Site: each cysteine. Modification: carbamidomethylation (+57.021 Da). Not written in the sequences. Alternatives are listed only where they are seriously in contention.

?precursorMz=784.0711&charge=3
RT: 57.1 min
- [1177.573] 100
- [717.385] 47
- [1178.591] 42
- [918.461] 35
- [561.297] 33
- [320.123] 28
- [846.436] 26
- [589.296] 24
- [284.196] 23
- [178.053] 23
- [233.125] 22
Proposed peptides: {"GFDAVIAVIGETPYAEGVGDLTR": 0.60, "none of these": 0.40}
Measured neutral mass: 2349.191 Da
Fragment ions: y11 1177.573; y7 717.385; y5 561.297; b3 320.123; y8 846.436; y11^2+ 589.296; int. AVI 284.196

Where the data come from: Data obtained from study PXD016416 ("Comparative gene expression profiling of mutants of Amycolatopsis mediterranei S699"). Sample: Amycolatopsis mediterranei S699. The proteins had been digested by trypsin. Spectrometer: Q Exactive.